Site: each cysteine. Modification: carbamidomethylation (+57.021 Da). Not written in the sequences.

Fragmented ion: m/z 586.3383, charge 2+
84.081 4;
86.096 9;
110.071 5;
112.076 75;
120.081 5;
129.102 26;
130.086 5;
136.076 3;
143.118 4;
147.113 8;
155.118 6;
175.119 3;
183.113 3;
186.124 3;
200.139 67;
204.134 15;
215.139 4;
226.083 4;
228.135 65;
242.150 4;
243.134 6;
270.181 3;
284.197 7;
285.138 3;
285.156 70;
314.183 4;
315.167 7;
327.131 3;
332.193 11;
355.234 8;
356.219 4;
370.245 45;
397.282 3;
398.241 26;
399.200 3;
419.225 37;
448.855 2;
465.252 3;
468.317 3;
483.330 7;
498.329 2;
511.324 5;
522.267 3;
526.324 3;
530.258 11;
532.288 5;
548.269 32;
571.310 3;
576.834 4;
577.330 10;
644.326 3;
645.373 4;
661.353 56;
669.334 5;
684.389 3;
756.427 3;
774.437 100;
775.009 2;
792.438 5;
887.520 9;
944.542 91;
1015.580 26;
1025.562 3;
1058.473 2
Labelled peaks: {"147.113": "y1", "204.134": "y2", "332.193": "y3", "419.225": "y4", "548.269": "y5", "661.353": "y6", "774.437": "y7", "887.520": "y8", "944.542": "y9", "1015.580": "y10", "228.135": "b2", "285.156": "b3", "398.241": "b4", "511.324": "b5", "1025.562": "b10", "130.086": "y1-NH3", "186.124": "y2-H2O", "314.183": "y3-H2O", "315.167": "y3-NH3", "530.258": "y5-H2O", "644.326": "y6-NH3", "756.427": "y7-H2O", "129.102": "a1", "200.139": "a2", "370.245": "a4", "483.330": "a5", "577.330": "prec-H2O++", "215.139": "int. LE-CO", "242.150": "int. AGI", "243.134": "int. LE", "284.197": "int. GII", "355.234": "int. AGII", "356.219": "int. ILE", "397.282": "int. GIIL", "84.081": "imm K-NH3", "86.096": "imm L/I"}
Best match: K[Formyl]AGIILESQGK
P(correct): 90%
Lower-ranked matches: none
Formula: C51H90N14O17; Calculated mass: 1170.6608 Da; Mass error: +1.0 ppm; Precursor neutral mass: 1170.662 Da; Stretches of unproven order: none

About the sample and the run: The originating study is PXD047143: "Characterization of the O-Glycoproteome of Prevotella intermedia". Taxon: Prevotella intermedia ATCC 25611 = DSM 20706. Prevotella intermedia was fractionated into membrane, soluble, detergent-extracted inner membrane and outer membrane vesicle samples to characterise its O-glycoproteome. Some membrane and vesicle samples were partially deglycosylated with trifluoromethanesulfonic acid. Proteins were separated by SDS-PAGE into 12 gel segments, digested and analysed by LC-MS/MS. Recorded for this sample: strain: ATCC 25611. Proteolytic enzyme: trypsin. Mass spectrometer: Orbitrap Fusion Lumos.